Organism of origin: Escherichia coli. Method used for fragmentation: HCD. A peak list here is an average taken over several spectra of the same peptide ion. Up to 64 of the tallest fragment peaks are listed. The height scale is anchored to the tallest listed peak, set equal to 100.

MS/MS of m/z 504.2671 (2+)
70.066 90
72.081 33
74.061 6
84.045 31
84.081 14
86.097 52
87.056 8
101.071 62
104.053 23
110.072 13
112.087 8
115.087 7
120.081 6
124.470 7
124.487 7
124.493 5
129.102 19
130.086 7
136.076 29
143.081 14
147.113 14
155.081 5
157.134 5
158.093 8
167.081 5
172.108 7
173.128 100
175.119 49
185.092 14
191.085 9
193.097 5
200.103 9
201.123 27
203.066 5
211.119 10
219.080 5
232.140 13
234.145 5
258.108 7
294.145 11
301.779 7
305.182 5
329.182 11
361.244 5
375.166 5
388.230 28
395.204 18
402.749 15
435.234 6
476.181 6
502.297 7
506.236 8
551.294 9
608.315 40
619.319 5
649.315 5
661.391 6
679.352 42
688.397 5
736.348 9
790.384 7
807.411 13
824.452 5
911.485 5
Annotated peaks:
  175.119 y1
  232.140 y2
  388.230 y4
  551.294 y5
  608.315 y6
  679.352 y7
  807.411 y8
  201.123 b2
  329.182 b3
  158.093 y1-NH3
  790.384 y8-NH3
  173.128 a2
  172.108 int(QA-CO)
  200.103 int(QA)
  72.081 imm(V)
  84.045 imm(Q-NH3)
  86.097 imm(L/I)
  101.071 imm(Q)
  112.087 imm(R-NH3)
  136.076 imm(Y)
Best match: SLQAGYGVGR
ID confidence: high
Other contenders: none in contention
Elemental formula: C43H70N14O14
Calculated monoisotopic mass: 1006.5196 Da
Matched intensity: 56%
Bonds covered: 7 of 9
Protein match: (S)-ureidoglycine aminohydrolase (allE, P75713)
Position in protein: 234-243
Order not fixed by the main ion series: S1-L2, G7-V8